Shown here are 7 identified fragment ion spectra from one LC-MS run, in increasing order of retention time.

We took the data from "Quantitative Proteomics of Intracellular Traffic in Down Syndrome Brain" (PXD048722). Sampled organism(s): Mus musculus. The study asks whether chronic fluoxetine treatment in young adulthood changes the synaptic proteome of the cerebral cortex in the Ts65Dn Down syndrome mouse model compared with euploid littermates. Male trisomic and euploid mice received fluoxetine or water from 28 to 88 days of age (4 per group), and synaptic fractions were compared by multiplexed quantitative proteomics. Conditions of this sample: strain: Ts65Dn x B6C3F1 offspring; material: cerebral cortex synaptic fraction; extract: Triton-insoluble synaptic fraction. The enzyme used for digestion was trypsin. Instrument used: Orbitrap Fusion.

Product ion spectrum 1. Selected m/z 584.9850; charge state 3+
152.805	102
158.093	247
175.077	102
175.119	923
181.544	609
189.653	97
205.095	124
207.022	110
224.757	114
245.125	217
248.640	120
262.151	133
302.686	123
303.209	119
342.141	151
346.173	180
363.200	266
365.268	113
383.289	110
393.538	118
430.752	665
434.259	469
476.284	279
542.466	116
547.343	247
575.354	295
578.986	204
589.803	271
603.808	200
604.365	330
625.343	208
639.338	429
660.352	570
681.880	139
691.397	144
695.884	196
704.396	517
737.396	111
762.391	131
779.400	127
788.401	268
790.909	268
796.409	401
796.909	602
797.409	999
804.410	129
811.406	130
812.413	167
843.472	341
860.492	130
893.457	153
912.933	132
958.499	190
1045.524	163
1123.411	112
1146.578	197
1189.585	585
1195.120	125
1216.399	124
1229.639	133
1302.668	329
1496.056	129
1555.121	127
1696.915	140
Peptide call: (tmtpro)-EIGSSDREVLTSR (prob. 0.99)
Monoisotopic mass: 1751.9338 Da | Intensity explained: 56% | Bonds covered: 11 of 12 | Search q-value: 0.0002 | Protein: Polyribonucleotide nucleotidyltransferase 1, mitochondrial (Pnpt1, Q8K1R3) | Residues: 120-132 | Protein's organism: Mus musculus | Neutral mass: 1751.933 Da | Order not fixed by the main ion series: S5-D6
Fragment ions:
  158.093 y1-NH3
  175.119 y1
  245.125 y2-NH3
  262.151 y2
  346.173 y3-NH3
  363.200 y3
  430.752 y7(2+)
  434.259 b1
  476.284 y4
  547.343 b2
  575.354 y5
  578.986 prec-H2O(3+)
  589.803 b8(2+)
  603.808 y11(2+)
  604.365 b3
  639.338 b9(2+)
  660.352 y12(2+)
  691.397 b4
  695.884 b10(2+)
  704.396 y6
  737.396 b11-H2O(2+)
  843.472 y7-NH3
  860.492 y7
  893.457 b6
  958.499 y8-NH3
  1045.524 y9-NH3
  1189.585 y11-NH3
  1302.668 y12-NH3

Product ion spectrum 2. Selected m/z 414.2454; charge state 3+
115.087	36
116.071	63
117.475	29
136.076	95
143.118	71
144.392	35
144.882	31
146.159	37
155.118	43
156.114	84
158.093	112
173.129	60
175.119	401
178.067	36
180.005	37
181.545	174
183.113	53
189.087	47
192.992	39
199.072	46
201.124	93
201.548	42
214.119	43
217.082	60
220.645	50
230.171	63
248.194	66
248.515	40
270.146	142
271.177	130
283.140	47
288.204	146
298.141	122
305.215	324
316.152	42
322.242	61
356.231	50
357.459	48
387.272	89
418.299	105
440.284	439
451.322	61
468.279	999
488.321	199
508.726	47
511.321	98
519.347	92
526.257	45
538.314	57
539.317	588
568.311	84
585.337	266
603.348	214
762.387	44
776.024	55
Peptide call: (tmtpro)-YAVDTVLR (prob. 0.99)
Monoisotopic mass: 1239.7148 Da | Intensity explained: 70% | Bonds covered: 7 of 7 | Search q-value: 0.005 | Protein: Brevican core protein (Bcan, Q61361) | Residues: 810-817 | Protein's organism: Mus musculus | Neutral mass: 1239.714 Da | Order not fixed by the main ion series: none
Fragment ions:
  136.076 immonium Y
  158.093 y1-NH3
  173.129 internal TV-CO
  175.119 y1
  183.113 internal TV-H2O
  189.087 internal DT-CO
  199.072 internal DT-H2O
  201.124 internal TV
  217.082 internal DT
  271.177 y2-NH3
  288.204 y2
  298.141 internal VDT-H2O
  305.215 cleaved tag
  316.152 internal VDT
  387.272 y3
  440.284 a1
  468.279 b1
  488.321 y4
  511.321 a2
  539.317 b2
  585.337 y5-H2O
  603.348 y5

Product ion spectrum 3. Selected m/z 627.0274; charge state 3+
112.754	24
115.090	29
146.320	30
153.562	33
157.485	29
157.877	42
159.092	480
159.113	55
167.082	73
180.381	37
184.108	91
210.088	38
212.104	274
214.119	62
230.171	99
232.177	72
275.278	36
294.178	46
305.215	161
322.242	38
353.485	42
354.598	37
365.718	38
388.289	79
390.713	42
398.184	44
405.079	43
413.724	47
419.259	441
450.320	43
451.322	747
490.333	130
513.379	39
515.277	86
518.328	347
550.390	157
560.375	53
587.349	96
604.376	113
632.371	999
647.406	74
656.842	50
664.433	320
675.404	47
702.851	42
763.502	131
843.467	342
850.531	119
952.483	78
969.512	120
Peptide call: (tmtpro)-NVNPNWSVNVK(tmtpro) (prob. 0.99)
Monoisotopic mass: 1878.0609 Da | Intensity explained: 75% | Bonds covered: 9 of 10 | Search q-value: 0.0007 | Neutral mass: 1878.060 Da | Order not fixed by the main ion series: P4-N5
Fragment ions:
  159.092 immonium W
  184.108 internal NP-CO
  212.104 internal NP
  214.119 internal VN
  305.215 cleaved tag
  398.184 internal PNW
  419.259 b1
  451.322 y1
  490.333 a2
  518.328 b2
  550.390 y2
  604.376 a3
  632.371 b3
  647.406 y3-NH3
  664.433 y3
  763.502 y4
  843.467 b5
  850.531 y5

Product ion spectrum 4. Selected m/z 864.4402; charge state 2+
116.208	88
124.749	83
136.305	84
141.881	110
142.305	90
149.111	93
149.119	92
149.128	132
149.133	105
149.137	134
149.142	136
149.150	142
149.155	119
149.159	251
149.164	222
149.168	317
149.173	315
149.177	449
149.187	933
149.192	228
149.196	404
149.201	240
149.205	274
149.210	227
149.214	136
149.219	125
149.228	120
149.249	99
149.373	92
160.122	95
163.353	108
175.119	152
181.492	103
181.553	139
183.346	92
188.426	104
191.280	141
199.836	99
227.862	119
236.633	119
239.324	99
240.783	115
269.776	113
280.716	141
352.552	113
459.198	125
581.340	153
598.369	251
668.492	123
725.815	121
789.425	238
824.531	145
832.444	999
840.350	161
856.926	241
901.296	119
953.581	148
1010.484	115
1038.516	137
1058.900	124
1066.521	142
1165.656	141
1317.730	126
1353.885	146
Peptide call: (ac)-GNREM(ox)EELIPLVNR (prob. 0.90)
Monoisotopic mass: 1726.8672 Da | Intensity explained: 20% | Bonds covered: 4 of 13 | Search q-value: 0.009 | Protein: Dynamin-3 (Dnm3, Q8BZ98) | Residues: 2-15 | Protein's organism: Mus musculus | Neutral mass: 1726.866 Da | Order not fixed by the main ion series: G1-E6, P10-N13
Fragment ions:
  175.119 y1
  581.340 y5-NH3
  598.369 y5
  824.531 y7
  832.444 prec-CH4SO(2+)
  840.350 b7-CH4SO
  953.581 y8
  1066.521 b9-CH4SO
  1165.656 y10-CH4SO

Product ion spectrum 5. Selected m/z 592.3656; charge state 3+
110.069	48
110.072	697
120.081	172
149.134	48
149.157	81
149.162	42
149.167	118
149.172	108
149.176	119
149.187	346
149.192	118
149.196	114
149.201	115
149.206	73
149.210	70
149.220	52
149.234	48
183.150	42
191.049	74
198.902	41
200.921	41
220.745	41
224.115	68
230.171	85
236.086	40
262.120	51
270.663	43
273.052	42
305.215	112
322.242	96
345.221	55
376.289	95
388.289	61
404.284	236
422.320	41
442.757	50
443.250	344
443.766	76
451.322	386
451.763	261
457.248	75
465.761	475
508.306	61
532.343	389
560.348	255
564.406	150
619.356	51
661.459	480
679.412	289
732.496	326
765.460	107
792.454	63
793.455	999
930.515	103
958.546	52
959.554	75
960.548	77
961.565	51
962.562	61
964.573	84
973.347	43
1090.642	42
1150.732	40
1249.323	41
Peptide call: (tmtpro)-VQFNHIAPLK(tmtpro) (prob. 0.99)
Monoisotopic mass: 1774.0751 Da | Intensity explained: 56% | Bonds covered: 9 of 9 | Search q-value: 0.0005 | Protein: Contactin-associated protein-like 2 (Cntnap2, Q9CPW0) | Residues: 1183-1192 | Protein's organism: Mus musculus | Neutral mass: 1774.075 Da | Order not fixed by the main ion series: none
Fragment ions:
  110.072 immonium H
  120.081 immonium F
  262.120 internal FN
  305.215 cleaved tag
  376.289 a1
  404.284 b1
  451.322 y1
  457.248 b5-NH3(2+)
  465.761 b5(2+)
  532.343 b2
  564.406 y2
  661.459 y3
  679.412 b3
  732.496 y4
  765.460 a4
  793.455 b4
  930.515 b5

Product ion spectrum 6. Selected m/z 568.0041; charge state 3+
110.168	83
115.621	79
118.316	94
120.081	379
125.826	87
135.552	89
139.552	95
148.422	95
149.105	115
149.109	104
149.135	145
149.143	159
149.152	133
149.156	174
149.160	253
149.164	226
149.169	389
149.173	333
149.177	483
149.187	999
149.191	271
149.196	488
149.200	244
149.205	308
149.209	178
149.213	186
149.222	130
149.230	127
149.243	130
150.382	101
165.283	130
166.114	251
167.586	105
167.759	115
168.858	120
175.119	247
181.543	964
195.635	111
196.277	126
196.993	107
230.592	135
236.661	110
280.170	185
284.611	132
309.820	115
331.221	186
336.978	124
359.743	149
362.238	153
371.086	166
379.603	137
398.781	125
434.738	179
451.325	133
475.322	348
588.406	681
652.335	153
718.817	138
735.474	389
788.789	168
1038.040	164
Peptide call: (tmtpro)-GLLFVPPDIDRR (prob. 0.99)
Monoisotopic mass: 1700.9898 Da | Intensity explained: 23% | Bonds covered: 8 of 11 | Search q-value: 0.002 | Protein: Leucine-rich repeat and fibronectin type-III domain-containing protein 2 (Lrfn2, Q80TG9) | Residues: 42-53 | Protein's organism: Mus musculus | Neutral mass: 1700.990 Da | Order not fixed by the main ion series: P6-D8, I9-D10
Fragment ions:
  120.081 immonium F
  166.114 y2(2+)
  175.119 y1
  280.170 y4(2+)
  331.221 y2
  362.238 b1
  434.738 y7(2+)
  475.322 b2
  588.406 b3
  735.474 b4

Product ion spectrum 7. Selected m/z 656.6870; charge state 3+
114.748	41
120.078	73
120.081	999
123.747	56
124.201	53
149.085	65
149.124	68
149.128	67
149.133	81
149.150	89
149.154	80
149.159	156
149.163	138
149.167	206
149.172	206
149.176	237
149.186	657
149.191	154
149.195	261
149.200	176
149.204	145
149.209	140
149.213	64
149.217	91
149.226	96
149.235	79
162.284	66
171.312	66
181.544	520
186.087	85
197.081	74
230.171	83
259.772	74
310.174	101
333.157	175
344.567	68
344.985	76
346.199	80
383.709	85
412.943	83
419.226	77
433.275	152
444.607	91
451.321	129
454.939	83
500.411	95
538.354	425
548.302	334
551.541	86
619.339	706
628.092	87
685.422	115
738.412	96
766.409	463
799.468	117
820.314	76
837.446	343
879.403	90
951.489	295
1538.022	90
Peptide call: (tmtpro)-QDAFANFANFSK(tmtpro) (prob. 0.99)
Monoisotopic mass: 1967.0398 Da | Intensity explained: 44% | Bonds covered: 10 of 11 | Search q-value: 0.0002 | Protein: Clathrin interactor 1 (Clint1, Q99KN9) | Residues: 620-631 | Protein's organism: Mus musculus | Neutral mass: 1967.039 Da | Order not fixed by the main ion series: F7-A8
Fragment ions:
  120.081 immonium F
  186.087 internal AN
  333.157 internal FAN
  433.275 b1
  451.321 y1
  538.354 y2
  548.302 b2
  619.339 b3
  685.422 y3
  738.412 a4
  766.409 b4
  799.468 y4
  837.446 b5
  951.489 b6